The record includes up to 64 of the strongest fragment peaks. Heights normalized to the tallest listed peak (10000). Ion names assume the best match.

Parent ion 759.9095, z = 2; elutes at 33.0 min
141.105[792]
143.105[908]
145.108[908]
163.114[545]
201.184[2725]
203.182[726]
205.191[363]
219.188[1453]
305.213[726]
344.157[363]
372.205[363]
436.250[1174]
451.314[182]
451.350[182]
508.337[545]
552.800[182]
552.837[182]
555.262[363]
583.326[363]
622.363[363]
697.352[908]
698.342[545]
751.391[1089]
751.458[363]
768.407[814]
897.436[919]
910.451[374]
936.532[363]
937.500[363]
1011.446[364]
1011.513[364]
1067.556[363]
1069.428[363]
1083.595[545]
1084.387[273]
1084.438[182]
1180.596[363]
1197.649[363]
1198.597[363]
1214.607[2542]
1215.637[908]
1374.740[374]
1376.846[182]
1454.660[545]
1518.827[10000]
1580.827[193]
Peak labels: y1 +K(itraq8) (451.314); y2 +G (508.337); b1 +(itraq8)-M (436.250); b2 +F (583.326); b3 +N (697.352); b4 +A (768.407); b5 +E (897.436); parent-NH3²⁺ (751.391); cleaved tag (305.213)
Sequences that fit:
* (itraq8)-MFNAENGK(itraq8) (0.99)
Molecular formula: C52[13C]14H107N17[15N]2O19S; Precursor mass error: -5.1 ppm; Explained intensity: 18%; Taxon: Homo sapiens

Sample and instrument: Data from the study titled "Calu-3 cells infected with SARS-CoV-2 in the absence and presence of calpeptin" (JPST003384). Species: Homo sapiens. Conditions of this sample: strain: Calu-3; material: cells. The enzyme used for digestion was trypsin. Source instrument: TripleTOF 5600.